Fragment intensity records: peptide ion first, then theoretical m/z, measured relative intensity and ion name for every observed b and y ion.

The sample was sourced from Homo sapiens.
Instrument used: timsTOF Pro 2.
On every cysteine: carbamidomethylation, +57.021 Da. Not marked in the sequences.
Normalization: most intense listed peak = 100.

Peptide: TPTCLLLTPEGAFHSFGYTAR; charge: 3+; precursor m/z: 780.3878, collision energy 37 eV
m/z 300.155 I 11.1 = b3
m/z 401.198 I 23.3 = y7++
m/z 460.186 I 44.4 = b4
m/z 469.728 I 74.5 = y8++
m/z 510.267 I 24.4 = y4
m/z 543.262 I 26.7 = y9++
m/z 567.289 I 36.7 = y5
m/z 573.270 I 54.4 = b5
m/z 578.780 I 27.8 = y10++
m/z 607.291 I 82.2 = y11++
m/z 671.812 I 70.0 = y12++
m/z 686.354 I 55.6 = b6
m/z 714.357 I 46.7 = y6
m/z 720.339 I 100.0 = y13++
m/z 770.863 I 40.0 = y14++
m/z 799.438 I 30.0 = b7
m/z 801.389 I 44.4 = y7
m/z 827.405 I 85.5 = y15++
m/z 883.947 I 46.7 = y16++
m/z 900.486 I 25.6 = b8
m/z 938.448 I 52.2 = y8
m/z 940.489 I 64.5 = y17++
m/z 1020.504 I 50.0 = y18++
m/z 1071.028 I 75.5 = y19++
m/z 1085.516 I 27.8 = y9
m/z 1156.553 I 15.6 = y10
m/z 1213.575 I 12.2 = y11
m/z 1254.640 I 11.1 = b12
m/z 1342.617 I 12.2 = y12
m/z 1439.670 I 24.4 = y13
m/z 1540.718 I 11.1 = y14

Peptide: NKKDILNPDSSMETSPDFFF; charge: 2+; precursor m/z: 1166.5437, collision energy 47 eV
m/z 313.155 I 20.8 = y2
m/z 486.267 I 60.4 = b4
m/z 599.351 I 30.2 = b5
m/z 672.303 I 49.0 = y5
m/z 712.435 I 50.9 = b6
m/z 759.335 I 84.9 = y6
m/z 826.478 I 81.2 = b7
m/z 1038.558 I 47.2 = b9
m/z 1207.498 I 96.2 = y10
m/z 1294.530 I 67.9 = y11
m/z 1573.753 I 24.5 = b14
m/z 1660.785 I 100.0 = b15

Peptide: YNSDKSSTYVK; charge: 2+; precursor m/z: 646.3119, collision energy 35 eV
m/z 278.114 I 100.0 = b2
m/z 480.173 I 43.7 = b4
m/z 510.292 I 52.4 = y4
m/z 597.324 I 37.9 = y5
m/z 608.267 I 51.5 = b5
m/z 684.356 I 30.1 = y6
m/z 695.299 I 20.4 = b6
m/z 782.332 I 11.7 = b7
m/z 812.451 I 22.3 = y7
m/z 883.379 I 14.6 = b8
m/z 927.478 I 43.7 = y8
m/z 1014.510 I 10.7 = y9
m/z 1046.443 I 20.4 = b9
m/z 1128.553 I 11.7 = y10
m/z 1145.511 I 56.3 = b10

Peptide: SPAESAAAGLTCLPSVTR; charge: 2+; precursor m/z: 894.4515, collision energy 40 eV
m/z 385.172 I 100.0 = b4
m/z 543.241 I 13.6 = b6
m/z 559.320 I 13.6 = y5
m/z 614.278 I 34.1 = b7
m/z 672.404 I 23.9 = y6
m/z 685.315 I 47.7 = b8
m/z 742.337 I 46.6 = b9
m/z 832.435 I 47.7 = y7
m/z 933.482 I 61.4 = y8
m/z 1046.566 I 29.5 = y9
m/z 1103.588 I 11.4 = y10
m/z 1245.662 I 44.3 = y12
m/z 1316.699 I 50.0 = y13
m/z 1532.774 I 12.5 = y15

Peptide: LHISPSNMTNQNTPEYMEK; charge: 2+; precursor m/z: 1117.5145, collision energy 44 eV
m/z 251.150 I 76.7 = b2
m/z 364.234 I 36.7 = b3
m/z 451.266 I 43.3 = b4
m/z 796.355 I 73.3 = y6
m/z 880.435 I 73.3 = b8
m/z 981.482 I 100.0 = b9
m/z 1354.594 I 33.3 = y11
m/z 1438.674 I 70.0 = b13

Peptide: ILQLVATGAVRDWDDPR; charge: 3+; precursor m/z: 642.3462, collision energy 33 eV
m/z 272.172 I 100.0 = y2
m/z 355.234 I 54.4 = b3
m/z 468.318 I 55.6 = b4
m/z 565.273 I 25.6 = y9++
m/z 593.784 I 37.8 = y10++
m/z 638.424 I 11.1 = b6
m/z 644.307 I 63.3 = y11++
m/z 679.826 I 23.3 = y12++
m/z 729.360 I 64.5 = y13++
m/z 785.902 I 28.9 = y14++
m/z 849.932 I 28.9 = y15++
m/z 867.530 I 11.1 = b9
m/z 1186.560 I 13.3 = y10